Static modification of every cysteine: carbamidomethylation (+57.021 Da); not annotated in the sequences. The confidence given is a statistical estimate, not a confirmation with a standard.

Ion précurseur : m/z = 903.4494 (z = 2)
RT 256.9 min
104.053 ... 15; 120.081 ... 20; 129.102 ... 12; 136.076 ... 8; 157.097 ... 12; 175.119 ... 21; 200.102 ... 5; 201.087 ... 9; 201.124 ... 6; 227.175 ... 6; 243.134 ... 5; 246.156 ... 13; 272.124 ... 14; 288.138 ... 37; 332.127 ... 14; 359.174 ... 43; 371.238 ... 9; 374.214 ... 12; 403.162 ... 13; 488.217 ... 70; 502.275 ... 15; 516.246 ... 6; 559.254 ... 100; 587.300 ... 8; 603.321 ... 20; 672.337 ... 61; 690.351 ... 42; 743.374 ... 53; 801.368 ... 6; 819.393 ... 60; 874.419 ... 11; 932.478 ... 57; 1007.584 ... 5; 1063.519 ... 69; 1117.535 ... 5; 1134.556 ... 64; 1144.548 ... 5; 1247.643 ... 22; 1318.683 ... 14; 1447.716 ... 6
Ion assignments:
104.053: imm(M)
129.102: a1
157.097: b1
175.119: y1
200.102: internal QA
201.087: internal AE
243.134: internal IE
246.156: y2
272.124: internal AEA
288.138: b2
332.127: internal MAE
359.174: b3
374.214: y3
403.162: internal MAEA
488.217: b4
502.275: y4
559.254: b5
603.321: y5
672.337: b6
690.351: y6
743.374: b7
819.393: y7
874.419: b8
932.478: y8
1063.519: y9
1117.535: y10-NH3
1134.556: y10
1247.643: y11
1318.683: y12
1447.716: y13
Best match: [Carbamyl]-LMAEALAMIESTQQAR (high, 99%)
Molecular formula: C74H128N22O26S2
Monoisotopic mass: 1804.8812 Da
Share of listed intensity explained: 92%
Protein: Protein kinase C theta type (PRKCQ, Q04759)
Position in protein: 287-302
Taxon: Homo sapiens
Observed mass: 1804.884 Da
Residues whose order the peaks leave open: none

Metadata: Taxon: Homo sapiens. Recorded for this sample: material: cell line; strain: SNU119. Protein digestion was performed with trypsin. Note that fragmentation was by HCD.